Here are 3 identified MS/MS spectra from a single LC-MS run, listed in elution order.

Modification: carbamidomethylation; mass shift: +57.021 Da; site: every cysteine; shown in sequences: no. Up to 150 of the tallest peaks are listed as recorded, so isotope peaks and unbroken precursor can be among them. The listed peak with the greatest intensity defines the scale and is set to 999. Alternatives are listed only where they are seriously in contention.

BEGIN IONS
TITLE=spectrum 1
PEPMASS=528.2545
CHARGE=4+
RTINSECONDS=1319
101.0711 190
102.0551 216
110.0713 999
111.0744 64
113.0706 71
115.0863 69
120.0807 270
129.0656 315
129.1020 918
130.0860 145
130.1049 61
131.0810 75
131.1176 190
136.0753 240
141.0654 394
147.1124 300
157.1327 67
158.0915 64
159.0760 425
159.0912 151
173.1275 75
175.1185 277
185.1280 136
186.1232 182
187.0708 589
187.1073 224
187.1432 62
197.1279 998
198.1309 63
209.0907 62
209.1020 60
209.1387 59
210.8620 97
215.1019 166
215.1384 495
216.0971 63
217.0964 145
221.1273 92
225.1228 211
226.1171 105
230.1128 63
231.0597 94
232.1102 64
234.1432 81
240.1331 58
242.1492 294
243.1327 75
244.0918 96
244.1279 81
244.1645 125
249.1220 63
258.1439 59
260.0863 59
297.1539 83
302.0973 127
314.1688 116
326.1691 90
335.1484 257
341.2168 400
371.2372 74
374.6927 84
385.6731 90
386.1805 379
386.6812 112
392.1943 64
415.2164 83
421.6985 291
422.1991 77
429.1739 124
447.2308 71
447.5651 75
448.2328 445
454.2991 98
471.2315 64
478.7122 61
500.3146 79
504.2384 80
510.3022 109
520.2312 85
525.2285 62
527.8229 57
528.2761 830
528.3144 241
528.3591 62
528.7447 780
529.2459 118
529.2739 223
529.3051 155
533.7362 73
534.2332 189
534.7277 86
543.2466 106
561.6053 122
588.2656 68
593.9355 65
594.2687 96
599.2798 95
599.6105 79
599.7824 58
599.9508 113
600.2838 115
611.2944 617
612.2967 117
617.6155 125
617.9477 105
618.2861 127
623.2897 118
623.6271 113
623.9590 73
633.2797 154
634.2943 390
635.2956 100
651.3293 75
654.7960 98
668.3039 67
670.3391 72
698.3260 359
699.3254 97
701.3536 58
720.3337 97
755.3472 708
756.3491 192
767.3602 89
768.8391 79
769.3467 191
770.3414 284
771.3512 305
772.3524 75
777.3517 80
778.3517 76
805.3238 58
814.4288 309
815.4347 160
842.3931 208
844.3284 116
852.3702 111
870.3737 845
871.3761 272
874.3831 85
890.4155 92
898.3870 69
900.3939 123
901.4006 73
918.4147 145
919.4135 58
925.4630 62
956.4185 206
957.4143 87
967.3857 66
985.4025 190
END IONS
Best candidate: EIADKNNQLQWHENNEK
ID confidence: near certain
Molecular formula: C89H136N28O32 | Cleavages seen: 10 of 16 | Order not shown by the fragments: E1-I2, D4-K5, N7-Q8, L9-Q10, N14-E16
What each peak is:
101.07  immonium Q
102.06  a1
110.07  immonium H
111.07  immonium H isotope
129.10  y1-H2O
130.09  y1-NH3
130.10  y1-H2O isotope
147.11  y1
159.09  immonium W
215.14  a2
225.12  b2-H2O
243.13  b2
258.14  y2-H2O
314.17  b3
385.67  y6++
478.71  y7++
504.24  y4
533.74  y8-H2O++
534.23  y8-NH3++
599.28  y9++
599.78  y9++ isotope
623.29  y15+++
623.63  y15+++ isotope
623.96  y15+++ 2nd isotope
633.28  y5
654.80  y10-NH3++
720.33  y11++
767.36  b7-H2O
768.84  y12-NH3++
770.34  y6
777.35  y12++
956.42  y7
957.41  y7 isotope

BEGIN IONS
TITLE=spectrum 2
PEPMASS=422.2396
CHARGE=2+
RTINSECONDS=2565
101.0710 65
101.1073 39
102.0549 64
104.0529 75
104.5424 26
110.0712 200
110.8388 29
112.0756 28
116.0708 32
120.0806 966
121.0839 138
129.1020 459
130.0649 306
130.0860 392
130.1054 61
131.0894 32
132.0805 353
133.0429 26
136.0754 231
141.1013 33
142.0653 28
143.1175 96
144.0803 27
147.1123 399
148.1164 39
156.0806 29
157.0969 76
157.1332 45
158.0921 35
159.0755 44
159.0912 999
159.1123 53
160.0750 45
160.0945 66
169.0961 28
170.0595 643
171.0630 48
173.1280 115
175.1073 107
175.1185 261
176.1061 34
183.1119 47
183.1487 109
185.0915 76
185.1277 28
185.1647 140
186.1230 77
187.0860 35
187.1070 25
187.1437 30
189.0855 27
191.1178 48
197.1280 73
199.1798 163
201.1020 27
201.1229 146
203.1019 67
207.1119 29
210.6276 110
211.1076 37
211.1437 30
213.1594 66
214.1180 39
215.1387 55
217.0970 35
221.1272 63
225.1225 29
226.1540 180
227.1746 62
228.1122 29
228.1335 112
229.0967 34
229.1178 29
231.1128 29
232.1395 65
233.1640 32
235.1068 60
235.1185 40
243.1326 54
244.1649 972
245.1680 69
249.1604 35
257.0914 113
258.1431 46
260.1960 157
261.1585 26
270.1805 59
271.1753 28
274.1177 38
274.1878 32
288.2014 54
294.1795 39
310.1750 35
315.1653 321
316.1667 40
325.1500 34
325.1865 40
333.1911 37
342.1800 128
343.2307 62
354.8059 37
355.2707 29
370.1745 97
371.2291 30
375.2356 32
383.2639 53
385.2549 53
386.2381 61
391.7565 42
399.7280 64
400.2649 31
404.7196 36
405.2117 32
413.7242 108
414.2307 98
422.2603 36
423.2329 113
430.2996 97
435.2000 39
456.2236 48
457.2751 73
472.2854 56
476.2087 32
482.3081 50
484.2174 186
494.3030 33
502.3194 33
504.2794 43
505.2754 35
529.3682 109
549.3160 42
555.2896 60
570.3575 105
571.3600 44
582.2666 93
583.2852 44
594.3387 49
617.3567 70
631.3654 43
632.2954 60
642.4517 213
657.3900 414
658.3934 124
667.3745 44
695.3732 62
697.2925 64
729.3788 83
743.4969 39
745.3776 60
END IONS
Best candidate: WSINVPK
ID confidence: near certain
Molecular formula: C40H62N10O10 | Cleavages seen: 6 of 6 | Order not shown by the fragments: none
What each peak is:
101.11  immonium K
129.10  y1-H2O
130.09  y1-NH3
130.11  y1-H2O isotope
131.09  y1-NH3 isotope
147.11  y1
148.12  y1 isotope
159.09  immonium W
160.09  immonium W isotope
226.15  y2-H2O
244.16  y2
245.17  y2 isotope
274.12  b2
315.17  internal-SIN
316.17  internal-SIN isotope
343.23  y3
413.72  precursor-NH3++
414.23  internal-SINV
457.28  y4
484.22  b4-NH3
570.36  y5
571.36  y5 isotope
583.29  b5-NH3
657.39  y6
658.39  y6 isotope

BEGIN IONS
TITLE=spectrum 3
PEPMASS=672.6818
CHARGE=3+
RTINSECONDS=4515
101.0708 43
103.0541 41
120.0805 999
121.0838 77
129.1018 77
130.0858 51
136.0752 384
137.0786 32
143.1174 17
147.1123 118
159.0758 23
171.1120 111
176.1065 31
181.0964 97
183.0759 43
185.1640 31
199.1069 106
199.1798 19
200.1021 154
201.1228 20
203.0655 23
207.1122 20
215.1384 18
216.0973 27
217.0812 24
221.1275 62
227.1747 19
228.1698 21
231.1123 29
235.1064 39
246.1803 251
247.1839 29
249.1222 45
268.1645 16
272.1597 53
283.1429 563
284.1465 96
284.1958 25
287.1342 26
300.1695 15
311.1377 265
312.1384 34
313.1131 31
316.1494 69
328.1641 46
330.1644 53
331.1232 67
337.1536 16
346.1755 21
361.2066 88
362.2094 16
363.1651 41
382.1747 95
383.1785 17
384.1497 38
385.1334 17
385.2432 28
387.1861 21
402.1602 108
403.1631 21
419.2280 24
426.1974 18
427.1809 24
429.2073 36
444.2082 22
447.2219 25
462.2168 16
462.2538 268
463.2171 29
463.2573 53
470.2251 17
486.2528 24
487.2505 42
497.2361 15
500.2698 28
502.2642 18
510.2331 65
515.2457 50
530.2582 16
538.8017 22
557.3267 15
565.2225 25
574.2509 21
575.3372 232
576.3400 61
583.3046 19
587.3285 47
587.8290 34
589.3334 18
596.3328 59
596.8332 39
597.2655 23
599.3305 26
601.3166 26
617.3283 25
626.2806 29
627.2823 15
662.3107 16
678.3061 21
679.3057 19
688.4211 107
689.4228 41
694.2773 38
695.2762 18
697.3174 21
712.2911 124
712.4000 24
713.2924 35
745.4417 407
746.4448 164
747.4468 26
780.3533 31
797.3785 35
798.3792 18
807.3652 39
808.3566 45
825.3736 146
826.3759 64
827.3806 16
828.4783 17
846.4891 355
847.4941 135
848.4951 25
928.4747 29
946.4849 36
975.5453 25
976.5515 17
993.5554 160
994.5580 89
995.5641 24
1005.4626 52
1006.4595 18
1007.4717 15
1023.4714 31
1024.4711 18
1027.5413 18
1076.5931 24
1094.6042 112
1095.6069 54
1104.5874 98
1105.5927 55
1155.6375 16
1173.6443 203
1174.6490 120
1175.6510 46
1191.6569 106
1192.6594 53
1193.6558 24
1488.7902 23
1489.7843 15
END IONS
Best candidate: FYAQSDLPTFTGLITDVK
ID confidence: near certain
Molecular formula: C94H142N20O29 | Cleavages seen: 16 of 17 | Order not shown by the fragments: F1-Y2
What each peak is:
101.07  immonium Q
120.08  immonium F
121.08  immonium F isotope
129.10  y1-H2O
130.09  y1-NH3
136.08  immonium Y
137.08  immonium Y isotope
143.12  internal-GL-CO
147.11  y1
159.08  internal-TG
171.11  internal-GL
181.10  internal-PT-H2O
199.11  internal-PT
199.18  internal-LI-CO
200.10  internal-AQ
203.07  internal-SD
207.11  internal-YA-CO
215.14  internal-IT
216.10  internal-QS
217.08  internal-TD
221.13  internal-TF-CO
227.17  internal-LI
228.17  y2-H2O
231.11  internal-TF-H2O
235.11  internal-YA
246.18  y2
247.18  y2 isotope
249.12  internal-TF
272.16  internal-TGL
283.14  a2
284.15  a2 isotope
284.20  internal-GLI
287.13  internal-AQS
311.14  b2
312.14  b2 isotope
313.11  internal-QSD-H2O
316.15  internal-SDL
328.16  internal-PTF-H2O
330.16  internal-ITD
331.12  internal-QSD
346.18  internal-PTF
361.21  y3
362.21  y3 isotope
363.17  internal-YAQ
382.17  b3
383.18  b3 isotope
385.24  internal-TGLI
402.16  internal-AQSD
403.16  internal-AQSD isotope
419.23  internal-FTGL
444.21  internal-QSDL
447.22  internal-PTFT
462.25  y4
463.26  y4 isotope
510.23  b4
538.80  y10-H2O++
557.33  y5-H2O
575.34  y5
576.34  y5 isotope
587.33  y11-H2O++
587.83  y11-H2O++ isotope
596.33  y11++
596.83  y11++ isotope
597.27  b5
617.33  internal-PTFTGL
688.42  y6
689.42  y6 isotope
694.28  b6-H2O
695.28  b6-H2O isotope
712.29  b6
713.29  b6 isotope
745.44  y7
746.44  y7 isotope
747.45  y7 2nd isotope
797.38  a7
798.38  a7 isotope
807.37  b7-H2O
825.37  b7
826.38  b7 isotope
827.38  b7 2nd isotope
828.48  y8-H2O
846.49  y8
847.49  y8 isotope
848.50  y8 2nd isotope
975.55  y9-H2O
976.55  y9-H2O isotope
993.56  y9
994.56  y9 isotope
995.56  y9 2nd isotope
1005.46  b9-H2O
1006.46  b9-H2O isotope
1007.47  b9-H2O 2nd isotope
1023.47  b9
1024.47  b9 isotope
1076.59  y10-H2O
1094.60  y10
1095.61  y10 isotope
1173.64  y11-H2O
1174.65  y11-H2O isotope
1175.65  y11-H2O 2nd isotope
1191.66  y11
1192.66  y11 isotope
1193.66  y11 2nd isotope
1488.79  y14-H2O
1489.78  y14-H2O isotope

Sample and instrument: Species: Actinia fragacea. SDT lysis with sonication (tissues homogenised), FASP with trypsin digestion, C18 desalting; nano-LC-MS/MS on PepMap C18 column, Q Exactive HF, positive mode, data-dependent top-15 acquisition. Proteins were digested with trypsin. Acquisition instrument: Q Exactive HF.